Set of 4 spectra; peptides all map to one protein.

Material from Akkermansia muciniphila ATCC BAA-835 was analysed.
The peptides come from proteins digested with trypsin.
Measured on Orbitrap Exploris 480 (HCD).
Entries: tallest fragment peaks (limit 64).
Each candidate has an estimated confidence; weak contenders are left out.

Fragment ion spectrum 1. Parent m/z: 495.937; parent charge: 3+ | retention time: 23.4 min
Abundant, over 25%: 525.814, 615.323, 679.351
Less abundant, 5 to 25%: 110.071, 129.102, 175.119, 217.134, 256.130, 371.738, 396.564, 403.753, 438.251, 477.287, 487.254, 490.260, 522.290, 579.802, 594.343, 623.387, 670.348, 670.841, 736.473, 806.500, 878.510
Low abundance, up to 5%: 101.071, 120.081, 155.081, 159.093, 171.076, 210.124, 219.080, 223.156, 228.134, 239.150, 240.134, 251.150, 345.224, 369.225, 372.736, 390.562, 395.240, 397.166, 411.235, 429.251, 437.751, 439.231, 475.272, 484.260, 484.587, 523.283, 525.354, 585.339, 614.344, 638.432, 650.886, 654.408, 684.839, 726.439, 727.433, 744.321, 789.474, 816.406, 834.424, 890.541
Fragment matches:
175.119 → y1 +R
371.738 → y7 2+
429.251 → y8 2+ +D
522.290 → y9 2+ +W
579.802 → y10 2+ +D
615.323 → y11 2+ +A
679.351 → y12 2+ +Q
654.408 → y6-NH3
670.348 → y12-H2O 2+
670.841 → y12-NH3 2+
239.150 → b2-H2O
240.134 → b2-NH3
120.081 → b2-H2O 2+
490.260 → precursor-NH3 3+
101.071 → imm. Q
159.093 → imm. W
Proposed sequence: KQADWDAALRGVR (very high)

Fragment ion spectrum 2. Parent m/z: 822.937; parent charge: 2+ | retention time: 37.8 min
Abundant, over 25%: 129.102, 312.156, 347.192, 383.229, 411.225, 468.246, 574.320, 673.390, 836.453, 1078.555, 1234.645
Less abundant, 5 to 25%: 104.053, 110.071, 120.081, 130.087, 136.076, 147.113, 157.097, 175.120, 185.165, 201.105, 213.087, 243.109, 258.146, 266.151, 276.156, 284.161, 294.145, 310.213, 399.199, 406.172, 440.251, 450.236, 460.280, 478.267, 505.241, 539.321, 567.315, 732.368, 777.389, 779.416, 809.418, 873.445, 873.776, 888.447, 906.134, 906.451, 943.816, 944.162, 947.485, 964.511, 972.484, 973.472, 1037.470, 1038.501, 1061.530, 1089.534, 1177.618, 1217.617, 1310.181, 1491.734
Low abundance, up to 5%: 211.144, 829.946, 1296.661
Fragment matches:
147.113 → y1 +K
276.156 → y2 +E
347.192 → y3 +A
460.280 → y4 +L
574.320 → y5 +N
673.390 → y6 +V
836.453 → y7 +Y
964.511 → y8 +Q
1078.555 → y9 +N
1177.618 → y10 +V
1234.645 → y11 +G
312.156 → b3 +(-17.03)-QSI
411.225 → b4 +V
468.246 → b5 +G
567.315 → b6 +V
809.418 → b8 +NQ
972.484 → b9 +Y
129.102 → y1-H2O
130.087 → y1-NH3
258.146 → y2-H2O
947.485 → y8-NH3
1061.530 → y9-NH3
1217.617 → y11-NH3
294.145 → b3-H2O
450.236 → b5-H2O
284.161 → a3
383.229 → a4
440.251 → a5
539.321 → a6
157.097 → internal-VG
243.109 → internal-NQ
399.199 → internal-GVNQ
406.172 → internal-NQY
505.241 → internal-VNQY
136.076 → imm. Y
Proposed sequence: (-17.03)-QSIVGVNQYVNLAEK (very high)

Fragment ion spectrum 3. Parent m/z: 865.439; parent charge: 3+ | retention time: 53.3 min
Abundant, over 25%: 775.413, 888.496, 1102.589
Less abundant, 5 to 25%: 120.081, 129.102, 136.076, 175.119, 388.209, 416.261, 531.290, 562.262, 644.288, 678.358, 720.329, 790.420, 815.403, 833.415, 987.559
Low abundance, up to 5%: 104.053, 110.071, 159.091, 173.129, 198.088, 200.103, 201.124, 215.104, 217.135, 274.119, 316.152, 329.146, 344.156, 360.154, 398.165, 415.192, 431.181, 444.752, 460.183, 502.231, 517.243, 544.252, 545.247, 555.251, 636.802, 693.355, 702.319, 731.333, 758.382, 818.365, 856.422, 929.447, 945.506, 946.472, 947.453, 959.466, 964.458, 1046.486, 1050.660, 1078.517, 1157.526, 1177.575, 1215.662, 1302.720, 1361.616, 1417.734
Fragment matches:
175.119 → y1 +R
416.261 → y4 +AAV
531.290 → y5 +D
678.358 → y6 +F
775.413 → y7 +P
388.209 → y7 2+
888.496 → y8 +L
444.752 → y8 2+
987.559 → y9 +V
1102.589 → y10 +D
1215.662 → y11 +I
1302.720 → y12 +S
1417.734 → y13 +D
344.156 → b4
415.192 → b5 +A
562.262 → b6 +F
720.329 → b8 +SA
833.415 → b9 +I
964.458 → b10 +M
1078.517 → b12 +GG
1177.575 → b13 +V
758.382 → y7-NH3
198.088 → b3-H2O
398.165 → b5-NH3
544.252 → b6-H2O
702.319 → b8-H2O
815.403 → b9-H2O
1361.616 → b15-H2O
173.129 → internal-SI-CO
200.103 → internal-AQ
201.124 → internal-SI
215.104 → internal-VD
316.152 → internal-DSI
329.146 → internal-GGVD
360.154 → internal-PFD
431.181 → internal-DSID
502.231 → internal-PFDAA
104.053 → imm. M
120.081 → imm. F
Proposed sequence: GSAQAFSAIMGGVDSIDVLPFDAAVR (very high)

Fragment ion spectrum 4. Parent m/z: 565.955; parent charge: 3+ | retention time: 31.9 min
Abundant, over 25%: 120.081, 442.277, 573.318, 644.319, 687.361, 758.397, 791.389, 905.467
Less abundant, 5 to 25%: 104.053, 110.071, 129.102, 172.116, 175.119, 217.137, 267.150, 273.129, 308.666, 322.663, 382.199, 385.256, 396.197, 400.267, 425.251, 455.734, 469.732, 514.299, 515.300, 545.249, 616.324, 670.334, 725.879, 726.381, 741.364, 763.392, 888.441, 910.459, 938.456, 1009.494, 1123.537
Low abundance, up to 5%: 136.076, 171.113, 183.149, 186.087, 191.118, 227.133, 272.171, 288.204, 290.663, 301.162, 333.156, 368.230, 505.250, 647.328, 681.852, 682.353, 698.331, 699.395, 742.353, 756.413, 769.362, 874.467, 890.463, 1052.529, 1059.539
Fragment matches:
175.119 → y1 +R
288.204 → y2 +L
385.256 → y3 +P
442.277 → y4 +G
573.318 → y5 +M
687.361 → y6 +N
758.397 → y7 +A
905.467 → y8 +F
1052.529 → y9 +F
301.162 → b3 +GSR
545.249 → b5 +PM(+15.99)
273.129 → b5 2+
644.319 → b6 +V
322.663 → b6 2+
791.389 → b7 +F
396.197 → b7 2+
938.456 → b8 +F
469.732 → b8 2+
1009.494 → b9 +A
505.250 → b9 2+
1123.537 → b10 +N
368.230 → y3-NH3
425.251 → y4-NH3
670.334 → y6-NH3
741.364 → y7-NH3
888.441 → y8-NH3
1059.539 → b10-CH4SO
616.324 → a6
763.392 → a7
910.459 → a8
186.087 → internal-AN
333.156 → internal-FAN
104.053 → imm. M
120.081 → imm. F
Proposed sequence: GSRPM(+15.99)VFFANMGPLR (very high)

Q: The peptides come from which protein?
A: Methylmalonyl-CoA mutase (Amuc_1984, B2UNS9).

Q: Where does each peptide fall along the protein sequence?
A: KQADWDAALRGVR (130-142), GSAQAFSAIMGGVDSIDVLPFDAAVR (334-359), QSIVGVNQYVNLAEK (448-462), GSRPMVFFANMGPLR (556-570).

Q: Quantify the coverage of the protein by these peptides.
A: The peptides cover 69 of the 684 residues, i.e. 10%.